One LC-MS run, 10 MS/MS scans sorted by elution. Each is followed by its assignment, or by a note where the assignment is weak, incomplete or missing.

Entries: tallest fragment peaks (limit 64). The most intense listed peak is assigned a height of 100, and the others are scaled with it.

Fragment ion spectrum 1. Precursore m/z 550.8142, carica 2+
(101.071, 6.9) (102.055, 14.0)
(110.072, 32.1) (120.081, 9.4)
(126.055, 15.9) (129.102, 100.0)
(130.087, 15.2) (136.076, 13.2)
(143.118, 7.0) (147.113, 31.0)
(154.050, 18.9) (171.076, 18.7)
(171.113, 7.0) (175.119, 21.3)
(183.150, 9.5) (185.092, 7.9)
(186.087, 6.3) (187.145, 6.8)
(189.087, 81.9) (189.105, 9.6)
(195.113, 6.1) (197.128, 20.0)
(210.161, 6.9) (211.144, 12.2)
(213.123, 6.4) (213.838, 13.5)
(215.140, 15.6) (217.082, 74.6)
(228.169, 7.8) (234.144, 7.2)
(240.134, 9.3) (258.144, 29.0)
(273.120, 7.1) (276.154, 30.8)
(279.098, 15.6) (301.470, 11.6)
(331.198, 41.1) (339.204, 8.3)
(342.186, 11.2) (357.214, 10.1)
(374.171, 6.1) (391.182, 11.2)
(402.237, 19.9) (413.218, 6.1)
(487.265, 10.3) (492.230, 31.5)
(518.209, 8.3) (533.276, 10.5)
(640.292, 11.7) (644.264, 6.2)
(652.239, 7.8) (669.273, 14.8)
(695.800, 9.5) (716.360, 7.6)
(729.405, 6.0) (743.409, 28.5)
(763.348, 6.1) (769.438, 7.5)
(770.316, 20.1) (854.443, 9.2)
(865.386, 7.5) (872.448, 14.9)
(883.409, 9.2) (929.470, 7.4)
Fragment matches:
| m/z | ion |
|---|---|
| 147.113 | y1 +K |
| 234.144 | y2 +S |
| 331.198 | y3 +P |
| 402.237 | y4 +A |
| 533.276 | y5 +M |
| 743.409 | y7 +PL |
| 872.448 | y8 +E |
| 228.169 | b2 +KV |
| 357.214 | b3 +E |
| 769.438 | b7 |
| 129.102 | y1-18 |
| 130.087 | y1-17 |
| 854.443 | y8-18 |
| 210.161 | b2-18 |
| 211.144 | b2-17 |
| 339.204 | b3-18 |
| 342.186 | internal-PLM |
| 102.055 | immonium E |
ID: KVEPLMAPSK selected as M+1
Reliability: high, 99%
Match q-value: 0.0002 | Measured neutral mass: 1099.614 Da (M+1 peak)

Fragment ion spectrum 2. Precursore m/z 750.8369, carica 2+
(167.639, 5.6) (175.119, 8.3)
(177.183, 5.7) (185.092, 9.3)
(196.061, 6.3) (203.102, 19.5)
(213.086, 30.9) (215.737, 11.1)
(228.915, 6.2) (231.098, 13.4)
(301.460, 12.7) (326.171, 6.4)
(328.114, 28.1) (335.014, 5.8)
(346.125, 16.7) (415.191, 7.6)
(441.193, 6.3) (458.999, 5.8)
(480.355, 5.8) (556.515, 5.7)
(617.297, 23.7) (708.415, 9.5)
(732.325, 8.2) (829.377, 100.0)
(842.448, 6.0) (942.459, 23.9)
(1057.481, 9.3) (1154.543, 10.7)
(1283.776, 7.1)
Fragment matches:
| m/z | ion |
|---|---|
| 175.119 | y1 +R |
| 617.297 | y5 |
| 732.325 | y6 +D |
| 829.377 | y7 +P |
| 415.191 | y7^2+ |
| 942.459 | y8 +L |
| 1057.481 | y9 +D |
| 1154.543 | y10 +P |
| 231.098 | b2 +TE |
| 346.125 | b3 +D |
| 213.086 | b2-18 |
| 328.114 | b3-18 |
| 203.102 | a2 |
| 326.171 | internal-PDL |
ID: TEDPDLPDENQAR selected as M+1
Reliability: high, 99%
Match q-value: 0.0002 | Measured neutral mass: 1499.659 Da (M+1 peak)

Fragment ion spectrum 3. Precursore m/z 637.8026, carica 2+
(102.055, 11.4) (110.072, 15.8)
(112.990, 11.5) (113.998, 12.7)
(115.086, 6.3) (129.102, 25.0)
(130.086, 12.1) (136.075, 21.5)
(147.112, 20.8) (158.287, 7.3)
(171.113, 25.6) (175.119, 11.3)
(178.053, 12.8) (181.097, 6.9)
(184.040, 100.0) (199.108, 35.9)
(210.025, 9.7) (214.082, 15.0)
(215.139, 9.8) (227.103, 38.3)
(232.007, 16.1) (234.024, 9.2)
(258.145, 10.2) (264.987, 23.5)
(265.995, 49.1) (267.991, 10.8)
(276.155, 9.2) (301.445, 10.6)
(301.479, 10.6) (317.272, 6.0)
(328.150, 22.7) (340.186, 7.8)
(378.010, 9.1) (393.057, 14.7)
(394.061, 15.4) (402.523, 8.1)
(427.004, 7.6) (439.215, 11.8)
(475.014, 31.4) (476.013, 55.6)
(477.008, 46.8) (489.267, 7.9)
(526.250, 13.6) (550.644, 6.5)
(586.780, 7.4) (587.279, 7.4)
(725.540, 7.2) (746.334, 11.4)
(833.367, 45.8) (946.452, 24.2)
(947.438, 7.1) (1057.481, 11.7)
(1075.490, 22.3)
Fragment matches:
| m/z | ion |
|---|---|
| 147.112 | y1 +K |
| 276.155 | y2 +E |
| 439.215 | y3 +Y |
| 526.250 | y4 +S |
| 746.334 | y6 +GY |
| 833.367 | y7 +S |
| 946.452 | y8 +L |
| 1075.490 | y9 +E |
| 586.780 | y10^2+ +P |
| 199.108 | b2 +TP |
| 328.150 | b3 +E |
| 129.102 | y1-18 |
| 130.086 | y1-17 |
| 258.145 | y2-18 |
| 1057.481 | y9-18 |
| 181.097 | b2-18 |
| 171.113 | a2 |
| 340.186 | internal-PEL |
| 102.055 | immonium E |
| 136.075 | immonium Y |
| 587.279 | y10^2+ 13C |
ID: TPELSGYSYEK selected as M+1
Reliability: high, 99%
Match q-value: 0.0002 | Measured neutral mass: 1273.591 Da (M+1 peak)

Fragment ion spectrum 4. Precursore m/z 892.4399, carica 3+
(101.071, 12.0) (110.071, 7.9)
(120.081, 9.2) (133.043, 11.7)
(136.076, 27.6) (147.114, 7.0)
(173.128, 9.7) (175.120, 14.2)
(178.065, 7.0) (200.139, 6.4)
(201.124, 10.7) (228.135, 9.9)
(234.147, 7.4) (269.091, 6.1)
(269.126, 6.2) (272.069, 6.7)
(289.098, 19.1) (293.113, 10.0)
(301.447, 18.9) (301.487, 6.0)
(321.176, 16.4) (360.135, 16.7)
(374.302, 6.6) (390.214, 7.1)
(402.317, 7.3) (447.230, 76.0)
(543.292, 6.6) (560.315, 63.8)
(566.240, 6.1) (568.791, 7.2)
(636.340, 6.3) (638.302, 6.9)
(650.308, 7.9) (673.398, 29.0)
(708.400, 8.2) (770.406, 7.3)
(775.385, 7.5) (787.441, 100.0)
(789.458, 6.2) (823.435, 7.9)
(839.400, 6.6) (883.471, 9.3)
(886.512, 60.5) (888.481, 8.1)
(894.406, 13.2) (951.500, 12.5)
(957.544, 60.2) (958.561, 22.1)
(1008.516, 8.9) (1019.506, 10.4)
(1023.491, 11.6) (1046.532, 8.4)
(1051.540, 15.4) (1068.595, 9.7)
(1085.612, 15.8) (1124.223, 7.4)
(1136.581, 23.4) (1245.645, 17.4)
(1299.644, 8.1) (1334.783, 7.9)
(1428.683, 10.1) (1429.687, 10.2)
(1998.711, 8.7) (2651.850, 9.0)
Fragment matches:
| m/z | ion |
|---|---|
| 175.120 | y1 +R |
| 390.214 | y3 +SQ |
| 447.230 | y4 +G |
| 560.315 | y5 +I |
| 673.398 | y6 +I |
| 787.441 | y7 +N |
| 886.512 | y8 +V |
| 957.544 | y9 +A |
| 1085.612 | y10 +Q |
| 1245.645 | y11 +C[Carbamidomethyl] |
| 201.124 | b2 +IS |
| 708.400 | b7 |
| 823.435 | b8 +D |
| 951.500 | b9 +Q |
| 1008.516 | b10 +G |
| 1136.581 | b11 +Q |
| 568.791 | b11^2+ |
| 1299.644 | b12 +Y |
| 650.308 | b12^2+ |
| 1428.683 | b13 +E |
| 894.406 | b16^2+ +C[Carbamidomethyl]QA |
| 543.292 | y5-17 |
| 770.406 | y7-17 |
| 1068.595 | y10-17 |
| 173.128 | a2 |
| 200.139 | internal-NI-28 |
| 228.135 | internal-NI |
| 289.098 | internal-C[Carbamidomethyl]Q |
| 293.113 | internal-YE |
| 360.135 | internal-C[Carbamidomethyl]QA |
| 101.071 | immonium Q |
| 110.071 | immonium H |
| 133.043 | immonium C(cam) |
| 136.076 | immonium Y |
| 1429.687 | b13 13C |
ID: ISSVALHDQGQYEC[Carbamidomethyl]QAVNIIGSQR selected as M+2
Reliability: high, 99%
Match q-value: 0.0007 | Measured neutral mass: 2674.298 Da (M+2 peak)

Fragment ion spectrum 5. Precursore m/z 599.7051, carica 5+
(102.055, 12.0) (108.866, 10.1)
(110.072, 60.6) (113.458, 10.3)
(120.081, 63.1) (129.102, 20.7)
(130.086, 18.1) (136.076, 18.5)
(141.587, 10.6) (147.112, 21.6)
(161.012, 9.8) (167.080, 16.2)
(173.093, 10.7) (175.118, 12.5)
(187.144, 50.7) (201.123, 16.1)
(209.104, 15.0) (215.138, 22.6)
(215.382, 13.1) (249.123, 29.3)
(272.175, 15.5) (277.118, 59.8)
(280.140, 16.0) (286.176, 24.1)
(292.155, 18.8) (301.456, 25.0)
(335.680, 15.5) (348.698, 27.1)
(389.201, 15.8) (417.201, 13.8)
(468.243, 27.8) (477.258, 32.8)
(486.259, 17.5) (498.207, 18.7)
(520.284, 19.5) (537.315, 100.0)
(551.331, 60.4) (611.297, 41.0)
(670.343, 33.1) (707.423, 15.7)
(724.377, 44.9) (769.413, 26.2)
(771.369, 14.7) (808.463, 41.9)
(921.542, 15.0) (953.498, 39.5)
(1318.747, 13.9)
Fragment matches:
| m/z | ion |
|---|---|
| 147.112 | y1 +K |
| 670.343 | y6 |
| 335.680 | y6^2+ |
| 769.413 | y7 +V |
| 953.498 | y9 +PS |
| 477.258 | y9^2+ |
| 771.369 | y14^2+ |
| 201.123 | b2 +LS |
| 498.207 | b4 +HC[Carbamidomethyl] |
| 611.297 | b5 +L |
| 724.377 | b6 +L |
| 129.102 | y1-18 |
| 130.086 | y1-17 |
| 468.243 | y9-18^2+ |
| 280.140 | internal-AAH |
| 286.176 | internal-TLA |
| 417.201 | internal-AAHH |
| 110.072 | immonium H |
| 120.081 | immonium F |
ID: LSHC[Carbamidomethyl]LLVTLAAHHPDDFNPSVHASLDK
Reliability: fairly high, 90%
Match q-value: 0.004 | Measured neutral mass: 2993.489 Da

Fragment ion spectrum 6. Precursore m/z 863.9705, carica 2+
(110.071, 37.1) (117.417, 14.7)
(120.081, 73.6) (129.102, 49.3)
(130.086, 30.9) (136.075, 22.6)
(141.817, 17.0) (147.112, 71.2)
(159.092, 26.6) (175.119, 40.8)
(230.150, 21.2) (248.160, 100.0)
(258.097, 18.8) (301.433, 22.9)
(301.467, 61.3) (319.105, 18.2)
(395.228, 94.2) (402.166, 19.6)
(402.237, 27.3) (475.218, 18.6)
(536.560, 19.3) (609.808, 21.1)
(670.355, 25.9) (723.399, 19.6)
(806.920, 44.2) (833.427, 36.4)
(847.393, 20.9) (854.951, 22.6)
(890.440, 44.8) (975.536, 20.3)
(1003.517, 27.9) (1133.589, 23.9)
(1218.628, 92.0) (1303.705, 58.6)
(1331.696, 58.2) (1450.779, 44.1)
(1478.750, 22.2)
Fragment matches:
| m/z | ion |
|---|---|
| 147.112 | y1 +K |
| 248.160 | y2 +T |
| 395.228 | y3 +F |
| 723.399 | y7 |
| 670.355 | b6 |
| 833.427 | b7 +Y |
| 890.440 | b8 +G |
| 1003.517 | b9 +L |
| 1218.628 | b12 +SAG |
| 609.808 | b12^2+ |
| 1331.696 | b13 +I |
| 1478.750 | b14 +F |
| 129.102 | y1-18 |
| 130.086 | y1-17 |
| 230.150 | y2-18 |
| 975.536 | a9 |
| 1303.705 | a13 |
| 1450.779 | a14 |
| 854.951 | prec-17^2+ |
| 120.081 | immonium F |
| 136.075 | immonium Y |
ID: RANNTLYGLSAGIFTK selected as M+1
Reliability: high, 99%
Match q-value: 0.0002 | Measured neutral mass: 1725.926 Da (M+1 peak)

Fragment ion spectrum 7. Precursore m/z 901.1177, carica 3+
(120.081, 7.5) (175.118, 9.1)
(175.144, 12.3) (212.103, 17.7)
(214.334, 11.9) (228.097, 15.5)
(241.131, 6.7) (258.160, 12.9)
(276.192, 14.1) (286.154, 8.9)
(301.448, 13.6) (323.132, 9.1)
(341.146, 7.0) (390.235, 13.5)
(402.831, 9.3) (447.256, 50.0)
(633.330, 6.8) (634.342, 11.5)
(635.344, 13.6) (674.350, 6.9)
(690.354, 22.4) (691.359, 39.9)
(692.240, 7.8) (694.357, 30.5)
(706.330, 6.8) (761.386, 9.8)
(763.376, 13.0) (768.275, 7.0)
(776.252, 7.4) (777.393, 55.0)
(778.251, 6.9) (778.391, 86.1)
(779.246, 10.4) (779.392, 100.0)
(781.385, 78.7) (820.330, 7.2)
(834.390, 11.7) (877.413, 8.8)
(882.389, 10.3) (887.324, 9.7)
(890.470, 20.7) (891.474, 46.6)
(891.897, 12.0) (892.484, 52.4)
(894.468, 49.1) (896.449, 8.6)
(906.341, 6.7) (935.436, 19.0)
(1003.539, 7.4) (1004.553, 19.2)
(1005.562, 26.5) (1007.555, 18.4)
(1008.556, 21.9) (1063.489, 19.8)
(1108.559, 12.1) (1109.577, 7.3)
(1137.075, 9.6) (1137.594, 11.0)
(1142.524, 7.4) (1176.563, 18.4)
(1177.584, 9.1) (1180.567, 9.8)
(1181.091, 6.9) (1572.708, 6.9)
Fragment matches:
| m/z | ion |
|---|---|
| 175.118 | y1 +R |
| 674.350 | y6 |
| 834.390 | y7 +C[Carbamidomethyl] |
| 935.436 | y8 +T |
| 1063.489 | y9 +Q |
| 1176.563 | y10 +I |
| 1108.559 | y19^2+ |
| 1137.075 | y20^2+ +G |
| 212.103 | b2 +NP |
| 1142.524 | b22^2+ |
| 286.154 | y2-17 |
| 323.132 | b4-17 |
| 241.131 | a3 |
| 120.081 | immonium F |
ID: NPGASGPPLRDFNSIIQTC[Carbamidomethyl]SGNIQR selected as M+2
Reliability: fairly high, 85%
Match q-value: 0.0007 | Measured neutral mass: 2700.331 Da (M+2 peak)

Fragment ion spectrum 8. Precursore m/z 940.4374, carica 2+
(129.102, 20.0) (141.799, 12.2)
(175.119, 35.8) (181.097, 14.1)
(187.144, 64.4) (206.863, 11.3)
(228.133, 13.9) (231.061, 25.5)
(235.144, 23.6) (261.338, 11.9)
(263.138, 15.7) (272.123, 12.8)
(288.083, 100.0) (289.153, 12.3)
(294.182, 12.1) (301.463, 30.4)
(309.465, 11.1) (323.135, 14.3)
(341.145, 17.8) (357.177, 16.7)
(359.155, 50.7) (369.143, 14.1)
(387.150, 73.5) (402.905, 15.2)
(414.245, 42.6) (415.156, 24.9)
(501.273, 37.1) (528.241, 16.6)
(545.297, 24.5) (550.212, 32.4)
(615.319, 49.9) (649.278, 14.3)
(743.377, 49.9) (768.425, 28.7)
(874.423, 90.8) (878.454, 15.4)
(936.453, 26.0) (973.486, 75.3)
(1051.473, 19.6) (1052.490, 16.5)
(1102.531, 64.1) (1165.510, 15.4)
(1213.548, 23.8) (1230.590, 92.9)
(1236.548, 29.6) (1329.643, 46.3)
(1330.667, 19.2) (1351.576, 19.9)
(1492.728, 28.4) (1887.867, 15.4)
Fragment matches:
| m/z | ion |
|---|---|
| 175.119 | y1 +R |
| 414.245 | y4 +PAA |
| 501.273 | y5 +S |
| 615.319 | y6 +N |
| 743.377 | y7 +Q |
| 874.423 | y8 +M |
| 973.486 | y9 +V |
| 1102.531 | y10 +E |
| 1230.590 | y11 +Q |
| 1329.643 | y12 +V |
| 1492.728 | y13 +Y |
| 231.061 | b2 +DD |
| 288.083 | b3 +G |
| 387.150 | b4 +V |
| 550.212 | b5 +Y |
| 649.278 | b6 +V |
| 1213.548 | y11-17 |
| 369.143 | b4-18 |
| 359.155 | a4 |
| 228.133 | internal-VQ |
| 235.144 | internal-VY-28 |
| 263.138 | internal-VY |
| 272.123 | internal-DGV |
| 357.177 | internal-VQE |
ID: DDGVYVQEVMQNSPAAR selected as M+1
Reliability: high, 99%
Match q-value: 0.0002 | Measured neutral mass: 1878.860 Da (M+1 peak)

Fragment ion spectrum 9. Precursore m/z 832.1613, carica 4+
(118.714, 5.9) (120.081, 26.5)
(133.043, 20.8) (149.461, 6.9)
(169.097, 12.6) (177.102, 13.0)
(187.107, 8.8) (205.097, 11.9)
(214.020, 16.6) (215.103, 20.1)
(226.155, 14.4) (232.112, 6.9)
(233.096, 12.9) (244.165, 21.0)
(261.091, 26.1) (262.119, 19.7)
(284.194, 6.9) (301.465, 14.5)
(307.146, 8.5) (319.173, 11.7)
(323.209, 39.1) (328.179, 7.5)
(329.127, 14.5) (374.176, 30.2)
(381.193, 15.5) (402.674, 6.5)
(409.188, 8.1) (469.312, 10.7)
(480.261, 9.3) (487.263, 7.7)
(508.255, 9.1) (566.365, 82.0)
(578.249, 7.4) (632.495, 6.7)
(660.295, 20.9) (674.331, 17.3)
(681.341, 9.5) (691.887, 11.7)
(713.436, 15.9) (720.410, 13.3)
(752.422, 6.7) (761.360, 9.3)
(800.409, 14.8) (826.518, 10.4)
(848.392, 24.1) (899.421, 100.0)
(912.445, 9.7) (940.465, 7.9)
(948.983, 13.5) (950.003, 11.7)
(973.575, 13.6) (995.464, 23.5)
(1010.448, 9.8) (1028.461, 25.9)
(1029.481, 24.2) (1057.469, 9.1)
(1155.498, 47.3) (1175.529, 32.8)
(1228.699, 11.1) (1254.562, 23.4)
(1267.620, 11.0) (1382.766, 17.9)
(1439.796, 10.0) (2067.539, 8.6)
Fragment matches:
| m/z | ion |
|---|---|
| 244.165 | y2 +PK |
| 469.312 | y4 +PK |
| 566.365 | y5 +P |
| 713.436 | y6 +F |
| 826.518 | y7 +I |
| 973.575 | y8 +F |
| 1228.699 | y11 +PSA |
| 1382.766 | y13 +PG |
| 691.887 | y13^2+ |
| 1439.796 | y14 +G |
| 720.410 | y14^2+ |
| 948.983 | y18^2+ |
| 215.103 | b2 +VD |
| 800.409 | b7 |
| 1267.620 | b11 |
| 226.155 | y2-18 |
| 940.465 | y18-17^2+ |
| 187.107 | a2 |
| 323.209 | internal-PPK |
| 329.127 | internal-C[Carbamidomethyl]PA |
| 120.081 | immonium F |
| 133.043 | immonium C(cam) |
ID: VDLC[Carbamidomethyl]VGRPC[Carbamidomethyl]PIC[Carbamidomethyl]PAC[Carbamidomethyl]EGPGPSAFIFPPKPK selected as M+2
Reliability: fairly high, 90%
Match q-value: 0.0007 | Measured neutral mass: 3324.616 Da (M+2 peak)

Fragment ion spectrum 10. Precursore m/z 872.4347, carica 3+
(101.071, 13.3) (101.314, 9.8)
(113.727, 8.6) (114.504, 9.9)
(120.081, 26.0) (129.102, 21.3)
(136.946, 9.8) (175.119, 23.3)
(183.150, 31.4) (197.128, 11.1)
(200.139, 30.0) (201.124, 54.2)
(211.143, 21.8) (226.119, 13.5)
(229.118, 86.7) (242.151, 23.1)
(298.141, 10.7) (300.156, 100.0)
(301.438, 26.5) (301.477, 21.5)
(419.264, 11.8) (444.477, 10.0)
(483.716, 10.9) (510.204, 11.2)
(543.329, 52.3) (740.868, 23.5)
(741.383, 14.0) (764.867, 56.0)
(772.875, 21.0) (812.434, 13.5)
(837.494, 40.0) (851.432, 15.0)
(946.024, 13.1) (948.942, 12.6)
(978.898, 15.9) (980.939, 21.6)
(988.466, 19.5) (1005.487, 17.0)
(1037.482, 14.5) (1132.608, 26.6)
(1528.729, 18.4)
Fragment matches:
| m/z | ion |
|---|---|
| 175.119 | y1 +R |
| 543.329 | y5 |
| 1528.729 | y14 |
| 764.867 | y14^2+ |
| 1037.482 | y19^2+ |
| 229.118 | b2 +DL |
| 300.156 | b3 +A |
| 201.124 | a2 |
| 197.128 | internal-PV |
| 242.151 | internal-IQ |
| 298.141 | internal-PAE |
| 101.071 | immonium Q |
ID: DLAIQLGM[Oxidation]LDPAEKDEQGMPVTAR selected as M+1
Reliability: medium, 80%
Next best: DLAIQLGMLDPAEKDEQGM[Oxidation]PVTAR selected as M+1 [very low, 5%]
Measured neutral mass: 2614.282 Da (M+1 peak)

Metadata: Sampled organism(s): Sus scrofa domesticus. Proteolysis: trypsin. For these measurements the instrument was Q Exactive HF and fragmentation was done by HCD.